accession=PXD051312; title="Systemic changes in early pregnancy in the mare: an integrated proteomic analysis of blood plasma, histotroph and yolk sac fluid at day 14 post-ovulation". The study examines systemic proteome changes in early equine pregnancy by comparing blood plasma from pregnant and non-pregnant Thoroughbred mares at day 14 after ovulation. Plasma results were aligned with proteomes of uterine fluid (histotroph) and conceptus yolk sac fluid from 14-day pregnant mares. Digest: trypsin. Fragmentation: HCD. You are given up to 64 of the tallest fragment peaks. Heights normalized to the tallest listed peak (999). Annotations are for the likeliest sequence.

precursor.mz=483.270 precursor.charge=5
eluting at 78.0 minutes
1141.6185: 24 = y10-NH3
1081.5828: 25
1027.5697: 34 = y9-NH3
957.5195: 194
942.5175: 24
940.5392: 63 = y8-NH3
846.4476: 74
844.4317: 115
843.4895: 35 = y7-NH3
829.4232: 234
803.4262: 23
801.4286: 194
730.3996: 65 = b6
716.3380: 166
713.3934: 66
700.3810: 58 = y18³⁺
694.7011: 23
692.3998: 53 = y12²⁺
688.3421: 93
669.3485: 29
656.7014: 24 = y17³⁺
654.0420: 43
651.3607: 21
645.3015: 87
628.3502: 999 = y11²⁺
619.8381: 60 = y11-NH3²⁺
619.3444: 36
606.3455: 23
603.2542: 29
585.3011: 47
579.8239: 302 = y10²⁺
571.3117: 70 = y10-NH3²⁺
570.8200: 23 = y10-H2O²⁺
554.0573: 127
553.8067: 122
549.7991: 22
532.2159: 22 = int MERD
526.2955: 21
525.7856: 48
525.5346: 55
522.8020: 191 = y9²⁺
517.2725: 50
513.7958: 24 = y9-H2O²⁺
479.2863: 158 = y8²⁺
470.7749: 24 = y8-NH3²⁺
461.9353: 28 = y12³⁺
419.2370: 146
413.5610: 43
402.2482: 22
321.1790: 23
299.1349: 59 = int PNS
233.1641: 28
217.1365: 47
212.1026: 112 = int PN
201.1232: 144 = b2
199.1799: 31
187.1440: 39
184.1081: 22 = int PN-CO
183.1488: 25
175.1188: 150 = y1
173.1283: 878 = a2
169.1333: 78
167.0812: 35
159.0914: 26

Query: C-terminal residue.
Residue: arginine (R).

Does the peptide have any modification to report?
None to report.

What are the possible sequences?
SLLMERDALKPNSPLTARLMR
Match confidence: 99%

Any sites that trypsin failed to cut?
No cut occurred after R6 and R18, so the count is 2.

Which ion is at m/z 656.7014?
At m/z 656.7014: y17³⁺, corresponding to the last 17 residues (ERDALKPNSPLTARLMR), charge 3+.

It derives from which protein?
Tetratricopeptide repeat protein 38 (TTC38, A0A9L0R623), residues 454 to 474.